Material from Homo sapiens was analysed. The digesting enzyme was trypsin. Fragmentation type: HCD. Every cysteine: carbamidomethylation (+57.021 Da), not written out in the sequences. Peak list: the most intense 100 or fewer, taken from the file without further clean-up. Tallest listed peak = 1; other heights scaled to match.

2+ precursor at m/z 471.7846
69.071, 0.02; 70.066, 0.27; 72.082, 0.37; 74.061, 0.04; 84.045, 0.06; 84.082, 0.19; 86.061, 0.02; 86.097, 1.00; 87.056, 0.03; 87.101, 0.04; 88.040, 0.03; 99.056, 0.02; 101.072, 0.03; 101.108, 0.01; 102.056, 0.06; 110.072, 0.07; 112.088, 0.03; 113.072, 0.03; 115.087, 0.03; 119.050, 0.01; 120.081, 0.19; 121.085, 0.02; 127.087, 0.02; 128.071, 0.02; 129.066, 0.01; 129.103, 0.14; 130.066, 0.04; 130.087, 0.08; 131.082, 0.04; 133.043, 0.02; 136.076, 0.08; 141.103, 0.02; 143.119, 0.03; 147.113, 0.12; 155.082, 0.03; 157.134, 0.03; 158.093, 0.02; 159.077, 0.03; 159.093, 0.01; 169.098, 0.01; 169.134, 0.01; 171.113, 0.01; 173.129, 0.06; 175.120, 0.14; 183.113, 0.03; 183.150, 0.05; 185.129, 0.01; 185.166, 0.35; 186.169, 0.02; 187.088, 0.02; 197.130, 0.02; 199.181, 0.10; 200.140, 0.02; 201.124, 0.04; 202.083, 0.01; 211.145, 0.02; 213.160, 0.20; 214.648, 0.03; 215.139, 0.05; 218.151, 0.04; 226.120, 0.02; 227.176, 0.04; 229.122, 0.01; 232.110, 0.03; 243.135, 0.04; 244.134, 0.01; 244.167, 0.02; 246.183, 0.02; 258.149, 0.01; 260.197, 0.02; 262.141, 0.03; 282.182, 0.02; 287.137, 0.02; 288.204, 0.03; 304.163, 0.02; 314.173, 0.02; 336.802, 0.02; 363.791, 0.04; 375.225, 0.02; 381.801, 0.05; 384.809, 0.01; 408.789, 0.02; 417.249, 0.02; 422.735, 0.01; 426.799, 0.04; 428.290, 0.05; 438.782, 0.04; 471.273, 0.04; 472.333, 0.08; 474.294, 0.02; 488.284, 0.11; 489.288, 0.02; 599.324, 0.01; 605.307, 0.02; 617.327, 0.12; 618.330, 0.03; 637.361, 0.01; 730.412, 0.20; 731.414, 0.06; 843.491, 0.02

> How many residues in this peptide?
Length: 8 residues.

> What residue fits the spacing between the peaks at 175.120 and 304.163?
Measured gap 129.043 versus residue mass 129.043: a match to glutamate (E).

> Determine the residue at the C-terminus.
That is arginine (R).

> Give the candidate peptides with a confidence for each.
1. VLLEAIER - 99%

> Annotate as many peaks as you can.
86.097 = imm. L/I; 72.082 = imm. V; 185.166 = a2; 730.412 = y6; 213.160 = b2; 175.120 = y1; 617.327 = y5; 488.284 = y4; 199.181 = int(LL-CO); 84.045 = imm. E-H2O; 731.414 = y6+i; 102.056 = imm. E; 215.139 = int(LE-CO); 227.176 = int(LL); 243.135 = int(LE); 87.101 = imm. L/I+i; 112.088 = imm. R-NH3; 618.330 = y5+i; 157.134 = int(AI-CO); 186.169 = a2+i; 843.491 = y7; 314.173 = int(LEA); 417.249 = y3; 489.288 = y4+i; 158.093 = y1-NH3; 304.163 = y2; 287.137 = y2-NH3; 185.129 = int(AI)

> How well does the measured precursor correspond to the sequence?
Using the theoretical m/z of 471.7846, one obtains an error of +0.1 ppm.